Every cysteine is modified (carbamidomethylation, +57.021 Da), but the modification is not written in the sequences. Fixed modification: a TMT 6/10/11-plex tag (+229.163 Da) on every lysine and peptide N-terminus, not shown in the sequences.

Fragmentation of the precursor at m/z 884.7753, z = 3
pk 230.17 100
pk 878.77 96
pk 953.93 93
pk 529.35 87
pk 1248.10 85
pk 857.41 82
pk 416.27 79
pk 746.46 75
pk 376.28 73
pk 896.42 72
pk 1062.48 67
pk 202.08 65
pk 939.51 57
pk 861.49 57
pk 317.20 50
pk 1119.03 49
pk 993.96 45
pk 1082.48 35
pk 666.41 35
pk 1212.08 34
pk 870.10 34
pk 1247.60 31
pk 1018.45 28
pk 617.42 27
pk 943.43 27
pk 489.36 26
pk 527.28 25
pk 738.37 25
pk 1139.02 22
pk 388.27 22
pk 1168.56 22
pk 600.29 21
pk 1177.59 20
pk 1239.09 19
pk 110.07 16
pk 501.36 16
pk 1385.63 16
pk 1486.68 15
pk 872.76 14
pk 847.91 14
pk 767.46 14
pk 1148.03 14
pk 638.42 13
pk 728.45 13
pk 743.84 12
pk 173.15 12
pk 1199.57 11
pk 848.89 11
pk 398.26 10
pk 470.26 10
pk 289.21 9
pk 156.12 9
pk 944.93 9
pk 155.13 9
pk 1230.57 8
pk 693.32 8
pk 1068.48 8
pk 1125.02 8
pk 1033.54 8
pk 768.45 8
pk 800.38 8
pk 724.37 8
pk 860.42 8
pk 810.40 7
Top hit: SVIHTGDNLTGEGSGDDEQIK with a sodium ion in place of a proton (+21.982 Da) (unlocalised) - fairly high
Protein: TerD family protein (EU348_14690, A0A411DPR9) | Neutral mass: 2651.304 Da
Peak labels:
376.28: y1+
489.36: y2+
617.42: y3+
746.46: y4+
861.49: y5+
1033.54: y7+
1177.59: y9+
1385.63: y11+
693.32: y11++
1486.68: y12+
743.84: y12++
800.38: y13++
857.41: y14++
943.43: y16++
993.96: y17++
1062.48: y18++
1119.03: y19++
1168.56: y20++
317.20: b1+
416.27: b2+
529.35: b3+
666.41: b4+
767.46: b5+
939.51: b7+
470.26: b7++
527.28: b8++
738.37: b12++
810.40: b14++
896.42: b16++
953.93: b17++
1018.45: b18++
1082.48: b19++
1139.02: b20++
728.45: y4-H2O+
848.89: y14-NH3++
398.26: b2-H2O+
944.93: b17-H2O++
289.21: a1+
388.27: a2+
501.36: a3+
638.42: a4+
878.77: precursor-H2O+++
110.07: immonium H
230.17: cleaved tag

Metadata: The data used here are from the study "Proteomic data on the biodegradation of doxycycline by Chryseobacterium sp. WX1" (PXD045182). The sample was sourced from Chryseobacterium sp. P567. Digestion of the proteins employed trypsin. Acquisition: HCD on Orbitrap Exploris 480.